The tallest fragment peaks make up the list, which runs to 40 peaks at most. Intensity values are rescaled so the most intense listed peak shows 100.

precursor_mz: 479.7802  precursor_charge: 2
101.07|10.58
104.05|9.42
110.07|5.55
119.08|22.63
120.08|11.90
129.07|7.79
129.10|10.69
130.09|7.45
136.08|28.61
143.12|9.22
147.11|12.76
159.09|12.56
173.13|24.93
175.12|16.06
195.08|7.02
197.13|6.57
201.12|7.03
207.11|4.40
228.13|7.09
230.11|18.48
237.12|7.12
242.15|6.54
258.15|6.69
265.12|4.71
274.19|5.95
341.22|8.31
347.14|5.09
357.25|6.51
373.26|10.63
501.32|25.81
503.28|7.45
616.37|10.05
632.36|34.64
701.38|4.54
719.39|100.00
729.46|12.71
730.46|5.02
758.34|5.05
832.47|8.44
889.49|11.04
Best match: TQILNLEK [0.90]
Monoisotopic mass: 957.5495 Da
Bond coverage: 4 of 7
Protein's organism: Bombyx mori
Neutral mass: 957.546 Da
Order not fixed by the main ion series: T1-Q2, N5-E7
Fragment matches:
101.07|10.58 = immonium Q
104.05|9.42 = ?
110.07|5.55 = ?
119.08|22.63 = ?
120.08|11.90 = ?
129.07|7.79 = ?
129.10|10.69 = y1-H2O
130.09|7.45 = y1-NH3
136.08|28.61 = ?
143.12|9.22 = ?
147.11|12.76 = y1
159.09|12.56 = ?
173.13|24.93 = ?
175.12|16.06 = ?
195.08|7.02 = ?
197.13|6.57 = ?
201.12|7.03 = ?
207.11|4.40 = ?
228.13|7.09 = ?
230.11|18.48 = b2
237.12|7.12 = ?
242.15|6.54 = ?
258.15|6.69 = y2-H2O
265.12|4.71 = ?
274.19|5.95 = ?
341.22|8.31 = ?
347.14|5.09 = ?
357.25|6.51 = ?
373.26|10.63 = ?
501.32|25.81 = ?
503.28|7.45 = y4
616.37|10.05 = y5
632.36|34.64 = ?
701.38|4.54 = ?
719.39|100.00 = ?
729.46|12.71 = ?
730.46|5.02 = ?
758.34|5.05 = ?
832.47|8.44 = ?
889.49|11.04 = ?
Looks chimeric with: AGLSMQVVR [z=2] - b2 129.07, y1 175.12, b3 242.15, y2 274.19, y3 373.26, y4 501.32, y5 632.36, y6 719.39, y7 832.47, y8 889.49

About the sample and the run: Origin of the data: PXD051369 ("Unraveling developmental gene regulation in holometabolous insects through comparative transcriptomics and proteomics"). Species sampled: Bombyx mori. Sample conditions: material: whole animal; time: egg, freshly laid (white); stage: egg. The sample was digested using trypsin. Fragmentation was carried out by HCD, with Orbitrap Exploris 480 as the instrument.